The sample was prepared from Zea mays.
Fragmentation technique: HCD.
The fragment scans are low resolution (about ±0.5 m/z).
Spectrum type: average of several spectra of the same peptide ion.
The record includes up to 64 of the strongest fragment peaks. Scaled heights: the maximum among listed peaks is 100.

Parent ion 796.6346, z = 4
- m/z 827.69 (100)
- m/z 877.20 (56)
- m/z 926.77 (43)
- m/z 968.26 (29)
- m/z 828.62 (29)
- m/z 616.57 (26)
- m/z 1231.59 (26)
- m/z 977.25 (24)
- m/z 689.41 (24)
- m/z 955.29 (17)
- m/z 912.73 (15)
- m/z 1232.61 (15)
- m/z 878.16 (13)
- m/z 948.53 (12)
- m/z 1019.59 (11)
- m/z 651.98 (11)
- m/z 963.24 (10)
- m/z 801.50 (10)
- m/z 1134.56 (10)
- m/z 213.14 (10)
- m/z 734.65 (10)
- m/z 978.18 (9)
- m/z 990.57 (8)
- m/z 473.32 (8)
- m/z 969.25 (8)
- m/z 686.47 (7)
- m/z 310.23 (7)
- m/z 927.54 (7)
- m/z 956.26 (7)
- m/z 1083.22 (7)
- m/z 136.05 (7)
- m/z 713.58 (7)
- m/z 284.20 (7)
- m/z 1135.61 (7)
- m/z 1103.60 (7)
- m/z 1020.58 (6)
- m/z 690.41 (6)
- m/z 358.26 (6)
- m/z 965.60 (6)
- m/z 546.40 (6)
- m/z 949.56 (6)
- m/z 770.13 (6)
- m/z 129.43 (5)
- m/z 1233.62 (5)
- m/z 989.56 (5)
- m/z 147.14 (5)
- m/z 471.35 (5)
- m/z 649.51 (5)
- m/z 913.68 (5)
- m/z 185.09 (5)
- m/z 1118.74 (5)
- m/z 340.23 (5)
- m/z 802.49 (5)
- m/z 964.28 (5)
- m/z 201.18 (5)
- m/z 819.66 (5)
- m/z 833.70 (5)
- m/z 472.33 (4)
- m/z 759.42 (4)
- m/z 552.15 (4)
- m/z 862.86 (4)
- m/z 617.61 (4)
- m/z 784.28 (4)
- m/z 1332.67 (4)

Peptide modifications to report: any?
Yes. Reportable: carbamidomethylation on C3.

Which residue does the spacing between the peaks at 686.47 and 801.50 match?
The match is aspartate (D): gap 115.03, residue mass 115.03.

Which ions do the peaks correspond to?
immonium Y 136.05
y1+ 147.14
y2+ 310.23
y3+ 473.32
y10++ 616.57
b11++ 649.51
b17+++ 651.98
y5+ 686.47
b6+ 689.41
b6+ isotope 690.41
b12++ 713.58
b13++ 770.13
y6+ 801.50
y6+ isotope 802.49
b14++ 827.69
b15++ 877.20
b16++ 926.77
y7+ 948.53
y7+ isotope 949.56
b17-H2O++ 968.26
b17++ 977.25
y8+ 1019.59
y8+ isotope 1020.58
b19++ 1083.22
b20++ 1118.74
y9+ 1134.56
y9+ isotope 1135.61
y10+ 1231.59
y10+ isotope 1232.61
y11+ 1332.67

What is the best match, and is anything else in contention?
#1 ADC(cam)ARDPNRLQQLDVVTPDAFDNVYYK, 0.99

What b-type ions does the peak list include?
b6, b11, b12, b13, b14, b15, b16, b17, b19 and b20.

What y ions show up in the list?
y1, y2, y3, y5, y6, y7, y8, y9, y10 and y11.